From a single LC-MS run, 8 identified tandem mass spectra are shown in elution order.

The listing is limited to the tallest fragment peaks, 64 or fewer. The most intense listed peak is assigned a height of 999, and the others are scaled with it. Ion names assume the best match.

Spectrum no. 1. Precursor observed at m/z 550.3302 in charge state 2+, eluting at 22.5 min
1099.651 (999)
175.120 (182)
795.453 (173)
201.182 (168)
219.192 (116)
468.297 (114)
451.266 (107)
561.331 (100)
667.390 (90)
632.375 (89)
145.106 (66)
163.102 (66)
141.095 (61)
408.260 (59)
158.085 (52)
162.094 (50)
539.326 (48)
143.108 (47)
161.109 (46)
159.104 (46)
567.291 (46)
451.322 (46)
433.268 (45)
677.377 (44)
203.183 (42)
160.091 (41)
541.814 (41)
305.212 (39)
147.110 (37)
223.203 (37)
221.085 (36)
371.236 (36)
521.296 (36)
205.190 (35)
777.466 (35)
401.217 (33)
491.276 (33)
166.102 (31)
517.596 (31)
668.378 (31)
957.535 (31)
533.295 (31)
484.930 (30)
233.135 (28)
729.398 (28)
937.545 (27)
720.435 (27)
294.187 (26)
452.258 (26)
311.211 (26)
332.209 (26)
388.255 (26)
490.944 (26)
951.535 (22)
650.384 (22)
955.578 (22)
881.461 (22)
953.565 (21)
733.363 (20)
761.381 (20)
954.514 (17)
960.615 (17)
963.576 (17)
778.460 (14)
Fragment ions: 175.120 [y1 +R], 371.236 [y3 +PV], 468.297 [y4 +P], 539.326 [y5 +A], 667.390 [y6 +Q], 433.268 [b1 +[+304.2054]-Q], 561.331 [b2 +Q], 632.375 [b3 +A], 451.266 [y4-NH3], 541.814 [parent-NH3++], 1099.651 [parent], 305.212 [intact tag]
ID: [+304.2054]-QQAPPVR
Estimated confidence: secure
Mods: an iTRAQ 8-plex tag on the N-terminus
Intensity explained: 47%
Source protein: Dihydropyrimidinase-related protein 2 (DPYSL2, Q16555)
Protein positions: 526-532
Order not shown by the fragments: P5-V6

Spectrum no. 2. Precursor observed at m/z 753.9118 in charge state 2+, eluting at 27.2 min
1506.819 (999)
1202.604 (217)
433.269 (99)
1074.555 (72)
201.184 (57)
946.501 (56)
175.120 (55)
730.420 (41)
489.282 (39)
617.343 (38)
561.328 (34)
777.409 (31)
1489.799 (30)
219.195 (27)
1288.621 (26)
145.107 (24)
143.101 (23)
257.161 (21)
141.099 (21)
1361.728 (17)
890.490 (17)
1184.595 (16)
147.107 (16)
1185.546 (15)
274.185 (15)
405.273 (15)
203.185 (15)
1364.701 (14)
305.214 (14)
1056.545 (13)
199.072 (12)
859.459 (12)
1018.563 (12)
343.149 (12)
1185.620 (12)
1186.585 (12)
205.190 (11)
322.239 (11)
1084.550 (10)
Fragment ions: 175.120 [y1 +R], 274.185 [y2 +V], 489.282 [y4 +SQ], 617.343 [y5 +Q], 730.420 [y6 +L], 859.459 [y7 +E], 946.501 [y8 +S], 1074.555 [y9 +Q], 433.269 [b1 +[+304.2054]-Q], 561.328 [b2 +Q], 777.409 [b4 +SE], 890.490 [b5 +L], 1018.563 [b6 +Q], 257.161 [y2-NH3], 1056.545 [y9-H2O], 405.273 [a1], 1506.819 [parent], 305.214 [intact tag]
ID: [+304.2054]-QQSELQSQVR
Estimated confidence: secure
Mods: an iTRAQ 8-plex tag on the N-terminus
Intensity explained: 73%
Source protein: LIM and SH3 domain protein 1 (LASP1, Q14847)
Protein positions: 76-85
Order not shown by the fragments: S7-Q8

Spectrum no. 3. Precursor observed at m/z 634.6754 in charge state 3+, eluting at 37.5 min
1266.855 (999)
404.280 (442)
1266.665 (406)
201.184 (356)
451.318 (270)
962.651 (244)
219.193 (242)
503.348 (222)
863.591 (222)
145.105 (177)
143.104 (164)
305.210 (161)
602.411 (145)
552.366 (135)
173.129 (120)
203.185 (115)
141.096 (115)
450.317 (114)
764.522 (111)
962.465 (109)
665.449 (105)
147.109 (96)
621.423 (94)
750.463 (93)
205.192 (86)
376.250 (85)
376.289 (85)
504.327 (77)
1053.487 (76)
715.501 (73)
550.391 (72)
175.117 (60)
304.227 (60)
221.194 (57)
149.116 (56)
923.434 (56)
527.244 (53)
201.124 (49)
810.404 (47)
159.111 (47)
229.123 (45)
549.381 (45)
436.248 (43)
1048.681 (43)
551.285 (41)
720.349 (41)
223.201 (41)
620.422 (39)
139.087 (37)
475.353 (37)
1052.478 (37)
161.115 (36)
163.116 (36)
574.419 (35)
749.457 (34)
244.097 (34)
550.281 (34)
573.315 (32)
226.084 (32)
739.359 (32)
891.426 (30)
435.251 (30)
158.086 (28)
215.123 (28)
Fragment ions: 451.318 [y1 +K[+304.2054]], 550.391 [y2 +V], 621.423 [y3 +A], 750.463 [y4 +E], 436.248 [b1 +[+304.2054]-M], 551.285 [b2 +D], 739.359 [b4 +ST], 810.404 [b5 +A], 1053.487 [b7 +NE], 305.210 [intact tag]
ID: [+304.2054]-MDSTANEVEAVK[+304.2054]
Estimated confidence: probable
Mods: an iTRAQ 8-plex tag on the N-terminus and an iTRAQ 8-plex tag on K12
Intensity explained: 13%
Source protein: Protein disulfide-isomerase (P4HB, P07237)
Protein positions: 425-436
Order not shown by the fragments: S3-T4, N6-E7

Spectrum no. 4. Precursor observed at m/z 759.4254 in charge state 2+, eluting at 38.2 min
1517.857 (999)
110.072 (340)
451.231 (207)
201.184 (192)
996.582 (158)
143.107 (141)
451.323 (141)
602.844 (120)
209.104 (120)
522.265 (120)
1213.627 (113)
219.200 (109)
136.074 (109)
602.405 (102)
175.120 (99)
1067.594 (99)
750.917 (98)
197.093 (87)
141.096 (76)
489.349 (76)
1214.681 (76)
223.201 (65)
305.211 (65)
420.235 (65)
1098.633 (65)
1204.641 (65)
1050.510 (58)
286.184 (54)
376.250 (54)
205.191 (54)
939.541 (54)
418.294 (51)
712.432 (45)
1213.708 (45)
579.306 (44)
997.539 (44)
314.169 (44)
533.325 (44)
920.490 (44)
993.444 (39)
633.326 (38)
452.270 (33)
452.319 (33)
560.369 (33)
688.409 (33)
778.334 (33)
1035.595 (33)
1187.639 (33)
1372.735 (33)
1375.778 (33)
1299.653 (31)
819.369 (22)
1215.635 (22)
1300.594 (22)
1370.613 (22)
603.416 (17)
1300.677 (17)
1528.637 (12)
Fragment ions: 451.323 [y1 +K[+304.2054]], 712.432 [y3 +NF], 939.541 [y5 +NI], 996.582 [y6 +G], 1067.594 [y7 +A], 602.844 [y8++ +H], 314.169 [b3 +[+42.0106]-TAV], 451.231 [b4 +H], 522.265 [b5 +A], 1187.639 [y8-NH3], 197.093 [b2-H2O], 1050.510 [b10-NH3], 750.917 [parent-NH3++], 110.072 [immonium H], 305.211 [intact tag]
ID: [+42.0106]-TAVHAGNINFK[+304.2054]
Estimated confidence: secure
Mods: acetylation on the N-terminus and an iTRAQ 8-plex tag on K11
Intensity explained: 33%
Source protein: Catenin alpha-1 (CTNNA1, P35221)
Protein positions: 2-12
Order not shown by the fragments: T1-V3, N7-I8, N9-F10

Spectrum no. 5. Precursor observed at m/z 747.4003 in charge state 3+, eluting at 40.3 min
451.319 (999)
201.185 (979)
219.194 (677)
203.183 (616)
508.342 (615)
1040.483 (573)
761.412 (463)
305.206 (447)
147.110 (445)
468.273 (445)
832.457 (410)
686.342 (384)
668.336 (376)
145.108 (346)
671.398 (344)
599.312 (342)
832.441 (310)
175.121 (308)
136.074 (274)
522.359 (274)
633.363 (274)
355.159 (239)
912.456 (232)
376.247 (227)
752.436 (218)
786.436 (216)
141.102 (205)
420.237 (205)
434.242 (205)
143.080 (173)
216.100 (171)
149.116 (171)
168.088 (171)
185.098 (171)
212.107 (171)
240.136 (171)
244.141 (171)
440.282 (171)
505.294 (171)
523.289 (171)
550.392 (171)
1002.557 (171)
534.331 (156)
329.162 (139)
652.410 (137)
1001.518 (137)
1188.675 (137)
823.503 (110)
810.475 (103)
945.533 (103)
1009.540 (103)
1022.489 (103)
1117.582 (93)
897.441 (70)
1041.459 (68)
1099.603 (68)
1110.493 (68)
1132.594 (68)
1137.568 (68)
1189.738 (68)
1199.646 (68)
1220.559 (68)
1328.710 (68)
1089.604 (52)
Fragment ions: 451.319 [y1 +K[+304.2054]], 522.359 [y2 +A], 752.436 [y4 +TE], 1009.540 [y7 +ADA], 505.294 [b2 +[+304.2054]-EA], 633.363 [b3 +Q], 761.412 [b4 +Q], 832.441 [b5 +A], 945.533 [b6 +L], 1002.557 [b7 +G], 1089.604 [b8 +S]
ID: [+304.2054]-EAQQALGSAAADATEAK[+304.2054]
Estimated confidence: secure
Mods: an iTRAQ 8-plex tag on the N-terminus and an iTRAQ 8-plex tag on K17
Intensity explained: 20%
Source protein: Laminin subunit gamma-1 (LAMC1, P11047)
Protein positions: 1407-1423
Order not shown by the fragments: E1-A2, A11-A13, T14-E15

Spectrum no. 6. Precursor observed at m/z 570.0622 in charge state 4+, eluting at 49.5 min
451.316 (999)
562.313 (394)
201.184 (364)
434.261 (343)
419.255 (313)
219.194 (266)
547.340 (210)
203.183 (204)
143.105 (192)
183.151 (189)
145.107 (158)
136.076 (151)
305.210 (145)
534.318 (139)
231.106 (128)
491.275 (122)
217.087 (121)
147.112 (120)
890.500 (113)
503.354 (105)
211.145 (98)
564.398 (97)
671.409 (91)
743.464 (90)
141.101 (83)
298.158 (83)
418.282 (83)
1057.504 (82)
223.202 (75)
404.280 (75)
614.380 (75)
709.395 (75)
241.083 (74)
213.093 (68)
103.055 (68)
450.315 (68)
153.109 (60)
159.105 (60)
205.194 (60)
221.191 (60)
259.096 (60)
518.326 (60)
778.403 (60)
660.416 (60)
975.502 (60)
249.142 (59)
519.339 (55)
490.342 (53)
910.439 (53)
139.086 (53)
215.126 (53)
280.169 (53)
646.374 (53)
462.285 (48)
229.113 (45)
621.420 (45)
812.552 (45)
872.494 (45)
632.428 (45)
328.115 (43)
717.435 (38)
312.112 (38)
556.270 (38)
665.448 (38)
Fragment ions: 451.316 [y1 +K[+304.2054]], 564.398 [y2 +I], 665.448 [y3 +T], 434.261 [b1 +[+304.2054]-E], 491.275 [b2 +G], 562.313 [b3 +A], 709.395 [b4 +F], 910.439 [b6 +SN], 778.403 [b5-H2O], 534.318 [a3], 305.210 [intact tag]
ID: [+304.2054]-EGAFSNFPISEETIK[+304.2054]
Estimated confidence: secure
Mods: an iTRAQ 8-plex tag on the N-terminus and an iTRAQ 8-plex tag on K15
Intensity explained: 33%
Order not shown by the fragments: S5-N6, F7-E12

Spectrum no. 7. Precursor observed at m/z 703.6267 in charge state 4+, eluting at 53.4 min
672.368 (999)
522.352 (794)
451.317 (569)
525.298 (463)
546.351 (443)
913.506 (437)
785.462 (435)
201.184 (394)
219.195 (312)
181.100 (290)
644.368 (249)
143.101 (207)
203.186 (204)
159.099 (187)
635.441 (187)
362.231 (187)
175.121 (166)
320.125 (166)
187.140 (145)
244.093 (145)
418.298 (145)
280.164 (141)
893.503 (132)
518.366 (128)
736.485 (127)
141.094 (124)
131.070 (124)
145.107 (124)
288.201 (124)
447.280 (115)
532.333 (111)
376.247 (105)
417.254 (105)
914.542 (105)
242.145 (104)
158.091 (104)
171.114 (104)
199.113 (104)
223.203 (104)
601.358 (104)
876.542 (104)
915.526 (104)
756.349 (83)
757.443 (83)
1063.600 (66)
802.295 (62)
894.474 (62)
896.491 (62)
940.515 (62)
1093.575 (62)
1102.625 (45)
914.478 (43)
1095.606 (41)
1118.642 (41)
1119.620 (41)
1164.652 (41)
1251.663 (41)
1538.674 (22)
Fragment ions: 451.317 [y1 +K[+304.2054]], 522.352 [y2 +A], 635.441 [y3 +I], 736.485 [y4 +T], 362.231 [b1 +[+304.2054]-G], 525.298 [b2 +Y], 672.368 [b3 +F], 785.462 [b4 +I], 913.506 [b5 +Q], 876.542 [y6-CH4SO], 896.491 [b5-NH3], 644.368 [a3], 244.093 [internal QD], 320.125 [internal FGD]
ID: [+304.2054]-GYFIQPTVFGDVQDGM[+15.9949]TIAK[+304.2054]
Estimated confidence: probable
Mods: an iTRAQ 8-plex tag on the N-terminus, oxidation on M16 and an iTRAQ 8-plex tag on K20
Intensity explained: 47%
Source protein: Aldehyde dehydrogenase, mitochondrial (ALDH2, P05091)
Protein positions: 395-414
Order not shown by the fragments: P6-M16

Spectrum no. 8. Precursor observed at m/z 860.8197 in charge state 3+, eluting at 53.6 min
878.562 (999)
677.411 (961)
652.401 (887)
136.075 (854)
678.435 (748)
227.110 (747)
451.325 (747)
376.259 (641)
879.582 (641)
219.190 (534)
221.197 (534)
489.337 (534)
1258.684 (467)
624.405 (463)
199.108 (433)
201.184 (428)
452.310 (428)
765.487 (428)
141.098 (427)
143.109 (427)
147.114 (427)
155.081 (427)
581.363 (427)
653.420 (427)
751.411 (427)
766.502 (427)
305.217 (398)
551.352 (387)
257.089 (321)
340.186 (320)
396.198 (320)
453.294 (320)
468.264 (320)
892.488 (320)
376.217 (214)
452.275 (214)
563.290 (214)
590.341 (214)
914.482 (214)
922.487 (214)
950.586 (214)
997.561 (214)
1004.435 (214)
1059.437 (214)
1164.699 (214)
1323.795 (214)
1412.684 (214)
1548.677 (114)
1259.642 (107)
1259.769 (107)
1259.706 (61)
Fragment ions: 451.325 [y1 +K[+304.2054]], 677.411 [y3 +PE], 1258.684 [y8], 376.259 [b1 +[+304.2054]-A], 489.337 [b2 +L], 652.401 [b3 +Y], 765.487 [b4 +L], 878.562 [b5 +I], 1164.699 [b8 +ATN], 624.405 [a3], 340.186 [internal PEL], 136.075 [immonium Y], 305.217 [intact tag]
ID: [+304.2054]-ALYLIATNGTPELQNPEK[+304.2054]
Estimated confidence: probable
Mods: an iTRAQ 8-plex tag on the N-terminus and an iTRAQ 8-plex tag on K18
Intensity explained: 38%
Order not shown by the fragments: A6-N8, G9-T10, P11-N15, P16-E17

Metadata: Material from Homo sapiens was analysed. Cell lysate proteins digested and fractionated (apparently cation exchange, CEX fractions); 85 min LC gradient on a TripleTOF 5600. Conditions of this sample: strain: Calu-3; material: cells. Digested with trypsin. Acquisition was done on TripleTOF 5600.